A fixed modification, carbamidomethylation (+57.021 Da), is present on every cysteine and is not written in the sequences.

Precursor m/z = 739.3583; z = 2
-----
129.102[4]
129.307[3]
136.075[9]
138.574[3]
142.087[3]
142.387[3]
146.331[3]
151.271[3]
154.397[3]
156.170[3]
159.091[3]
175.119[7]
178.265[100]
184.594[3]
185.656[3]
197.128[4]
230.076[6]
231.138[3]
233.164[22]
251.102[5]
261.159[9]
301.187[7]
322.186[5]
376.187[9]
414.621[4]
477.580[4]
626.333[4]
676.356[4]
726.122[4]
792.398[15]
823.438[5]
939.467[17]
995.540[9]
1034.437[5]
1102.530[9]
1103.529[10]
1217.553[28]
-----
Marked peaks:
175.119 → y1
322.186 → y2
792.398 → y6
939.467 → y7
1102.530 → y8
1217.553 → y9
261.159 → b2
376.187 → b3
233.164 → a2
136.075 → immonium Y
1103.529 → y8+i
Suggested sequence: LFDYFNQEVFR (firm, 99%)
Theoretical neutral mass: 1476.7038 Da
Error: -1.2 ppm
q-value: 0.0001
Source protein: inositol-polyphosphate 5-phosphatase (INPP5A, A0A8I5NNJ1)
Position in protein: 285-295
Measured neutral mass: 1476.702 Da

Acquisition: Digestion was done with trypsin. Tandem mass spectra were obtained on Orbitrap Fusion Lumos by means of HCD fragmentation.